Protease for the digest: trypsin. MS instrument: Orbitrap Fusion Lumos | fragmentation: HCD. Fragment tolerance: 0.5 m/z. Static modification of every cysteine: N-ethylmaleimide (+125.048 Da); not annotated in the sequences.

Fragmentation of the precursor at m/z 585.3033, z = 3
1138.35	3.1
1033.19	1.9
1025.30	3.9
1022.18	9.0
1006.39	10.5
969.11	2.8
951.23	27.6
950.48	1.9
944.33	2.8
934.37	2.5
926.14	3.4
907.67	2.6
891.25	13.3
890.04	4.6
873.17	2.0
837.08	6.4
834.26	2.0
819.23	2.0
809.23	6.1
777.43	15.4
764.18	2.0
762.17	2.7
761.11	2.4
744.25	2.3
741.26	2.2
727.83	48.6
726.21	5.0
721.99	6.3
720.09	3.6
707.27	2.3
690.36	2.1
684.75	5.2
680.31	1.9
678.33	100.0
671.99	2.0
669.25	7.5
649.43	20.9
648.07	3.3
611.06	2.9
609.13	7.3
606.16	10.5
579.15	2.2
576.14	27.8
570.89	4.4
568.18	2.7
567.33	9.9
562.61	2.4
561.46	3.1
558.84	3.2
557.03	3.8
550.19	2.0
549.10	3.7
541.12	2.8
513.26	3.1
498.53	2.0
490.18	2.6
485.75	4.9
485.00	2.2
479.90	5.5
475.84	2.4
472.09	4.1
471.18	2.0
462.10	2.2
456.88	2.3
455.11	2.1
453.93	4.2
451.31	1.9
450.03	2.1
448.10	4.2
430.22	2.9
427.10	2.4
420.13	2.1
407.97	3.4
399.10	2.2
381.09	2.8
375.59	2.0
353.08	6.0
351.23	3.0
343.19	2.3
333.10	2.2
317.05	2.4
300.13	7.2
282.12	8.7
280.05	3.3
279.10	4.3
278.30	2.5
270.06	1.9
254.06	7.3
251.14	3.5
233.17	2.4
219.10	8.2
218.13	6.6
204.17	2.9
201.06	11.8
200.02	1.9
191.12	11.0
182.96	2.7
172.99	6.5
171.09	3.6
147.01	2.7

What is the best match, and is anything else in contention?
EAVVGSADSEHIELVAK
Estimated probability: 99%
Other possibilities: none

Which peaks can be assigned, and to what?
147.01 -> y1 +K | 218.13 -> y2 +A | 430.22 -> y4 +LV | 606.16 -> y11 2+ | 678.33 -> y13 2+ +GS | 727.83 -> y14 2+ +V | 777.43 -> y15 2+ +V | 201.06 -> b2 +EA | 399.10 -> b4 +VV | 282.12 -> b3-H2O

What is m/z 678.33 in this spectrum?
m/z 678.33 is y13 2+: the last 13 residues (GSADSEHIELVAK), charge 2+.

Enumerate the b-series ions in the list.
b2 and b4.

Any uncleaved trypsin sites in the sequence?
None.